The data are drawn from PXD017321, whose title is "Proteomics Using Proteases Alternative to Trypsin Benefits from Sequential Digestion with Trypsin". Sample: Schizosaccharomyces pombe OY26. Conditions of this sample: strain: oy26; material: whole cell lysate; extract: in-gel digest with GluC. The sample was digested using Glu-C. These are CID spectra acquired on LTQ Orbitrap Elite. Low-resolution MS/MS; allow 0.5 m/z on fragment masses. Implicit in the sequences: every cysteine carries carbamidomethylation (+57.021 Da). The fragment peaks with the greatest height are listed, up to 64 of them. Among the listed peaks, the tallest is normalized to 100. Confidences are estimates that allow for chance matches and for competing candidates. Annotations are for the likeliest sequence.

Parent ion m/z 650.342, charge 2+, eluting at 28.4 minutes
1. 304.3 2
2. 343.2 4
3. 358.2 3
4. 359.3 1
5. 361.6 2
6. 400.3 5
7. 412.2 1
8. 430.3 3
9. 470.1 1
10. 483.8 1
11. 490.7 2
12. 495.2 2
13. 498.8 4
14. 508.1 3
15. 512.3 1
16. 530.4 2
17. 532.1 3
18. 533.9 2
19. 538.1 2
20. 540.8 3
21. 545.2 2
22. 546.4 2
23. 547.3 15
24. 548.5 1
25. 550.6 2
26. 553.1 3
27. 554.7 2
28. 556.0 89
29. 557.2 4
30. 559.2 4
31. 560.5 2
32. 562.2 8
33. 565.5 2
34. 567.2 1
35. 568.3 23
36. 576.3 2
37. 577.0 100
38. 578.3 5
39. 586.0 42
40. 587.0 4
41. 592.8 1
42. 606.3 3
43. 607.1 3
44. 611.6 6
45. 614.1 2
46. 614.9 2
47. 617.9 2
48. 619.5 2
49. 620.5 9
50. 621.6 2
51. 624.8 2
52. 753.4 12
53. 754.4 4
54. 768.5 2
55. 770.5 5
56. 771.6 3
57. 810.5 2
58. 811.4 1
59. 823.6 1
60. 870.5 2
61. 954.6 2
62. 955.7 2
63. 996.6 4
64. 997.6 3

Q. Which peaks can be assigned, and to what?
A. 547.3 [y4], 343.2 [b3], 430.3 [b4], 753.4 [b7], 996.6 [b9], 577.0 [b10²⁺], 530.4 [y4-NH3], 606.3 [b6-H2O], 754.4 [b7 iso1], 997.6 [b9 iso1]

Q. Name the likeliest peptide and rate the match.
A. SVRSPPESRRE (99%)

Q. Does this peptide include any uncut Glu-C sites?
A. 1; cleavage was missed after E7.

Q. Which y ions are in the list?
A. y4.

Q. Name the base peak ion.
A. m/z 577.0 = b10²⁺; the first 10 residues (SVRSPPESRR), charge 2+.

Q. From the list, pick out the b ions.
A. b3, b4, b7, b9 and b10.